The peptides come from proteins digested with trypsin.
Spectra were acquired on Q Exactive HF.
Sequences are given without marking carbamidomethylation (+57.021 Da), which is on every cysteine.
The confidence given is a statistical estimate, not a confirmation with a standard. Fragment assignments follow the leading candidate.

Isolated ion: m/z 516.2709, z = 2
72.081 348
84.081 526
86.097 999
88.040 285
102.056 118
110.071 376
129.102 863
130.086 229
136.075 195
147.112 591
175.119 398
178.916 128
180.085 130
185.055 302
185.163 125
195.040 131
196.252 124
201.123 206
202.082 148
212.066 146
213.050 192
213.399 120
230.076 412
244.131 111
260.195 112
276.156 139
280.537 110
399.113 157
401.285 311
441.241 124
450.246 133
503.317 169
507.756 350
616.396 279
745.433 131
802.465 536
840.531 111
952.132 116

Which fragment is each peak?
  84.08 immonium K-NH3
  86.10 immonium L/I
  88.04 a1
  102.06 immonium E
  129.10 y1-H2O
  130.09 y1-NH3
  147.11 y1
  202.08 a2
  212.07 b2-H2O
  213.05 b2-NH3
  230.08 b2
  260.20 y2
  399.11 b4-NH3
  450.25 y8-NH3 2+
  503.32 y4
  507.76 precursor-NH3 2+
  616.40 y5
  745.43 y6
  802.47 y7

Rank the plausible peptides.
DNGELDKLK
Confidence: 99%

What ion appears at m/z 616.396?
The peak at m/z 616.396 belongs to y5, i.e. the last 5 residues (LDKLK), charge 1+.